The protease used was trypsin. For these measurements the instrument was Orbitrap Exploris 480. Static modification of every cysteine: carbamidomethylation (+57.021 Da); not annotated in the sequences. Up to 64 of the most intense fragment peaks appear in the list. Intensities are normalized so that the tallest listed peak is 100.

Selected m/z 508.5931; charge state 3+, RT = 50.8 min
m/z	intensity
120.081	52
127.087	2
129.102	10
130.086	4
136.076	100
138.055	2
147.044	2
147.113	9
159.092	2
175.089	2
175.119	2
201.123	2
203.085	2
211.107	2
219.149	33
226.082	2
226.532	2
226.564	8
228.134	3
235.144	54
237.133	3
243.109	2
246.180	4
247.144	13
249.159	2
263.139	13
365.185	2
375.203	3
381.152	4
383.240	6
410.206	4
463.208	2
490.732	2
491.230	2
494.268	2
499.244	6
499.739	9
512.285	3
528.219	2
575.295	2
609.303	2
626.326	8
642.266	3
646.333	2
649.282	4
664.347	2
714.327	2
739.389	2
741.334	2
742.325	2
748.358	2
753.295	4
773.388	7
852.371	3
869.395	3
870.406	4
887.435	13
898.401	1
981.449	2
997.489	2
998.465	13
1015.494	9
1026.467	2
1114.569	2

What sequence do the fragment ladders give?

Precursor at m/z 508.5931 and 3+, hence neutral mass 1522.757 Da.

y ions read from the C-terminal end; the starting point is water plus a proton (19.018):
y1 147.113: +128.095 = K
y2 246.180: +99.067 = V
y3 383.240: +137.060 = H
y4 512.285: +129.045 = E
y5 626.326: +114.041 = N
y6 773.388: +147.062 = F
y7 887.435: +114.047 = N
y8 1015.494: +128.059 = Q
y9 1114.569: +99.075 = V
From the last y ion to the whole peptide (MH+): 409.20 = an unread stretch

With a proton (1.007) as the starting point, the b ladder from the N-terminus reads:
b2 263.139: +262.132 = possibly V + Y (order not shown)
b3 410.206: +147.067 = F

These steps get as far as [262.132]FVQNFNEHVK, leaving the gaps open.

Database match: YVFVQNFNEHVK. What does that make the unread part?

- YV: calculated 262.132, observed 262.132
The whole peptide comes to 1522.757 Da, against 1522.757 measured.

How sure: 99%
Fragment annotation: 120.08 imm(F) | 129.10 y1-H2O | 130.09 y1-NH3 | 136.08 imm(Y) | 147.11 y1 | 219.15 int VF-CO | 228.13 int VQ | 235.14 a2 | 237.13 int HV | 243.11 int QN | 246.18 y2 | 247.14 int VF | 263.14 b2 | 375.20 int FVQ | 381.15 int NEH | 383.24 y3 | 410.21 b3 | 494.27 y4-H2O | 499.24 y8-H2O++ | 499.74 y8-NH3++ | 512.29 y4 | 528.22 int FNEH | 609.30 y5-NH3 | 626.33 y5 | 773.39 y6 | 870.41 y7-NH3 | 887.44 y7 | 997.49 y8-H2O | 998.47 y8-NH3 | 1015.49 y8 | 1114.57 y9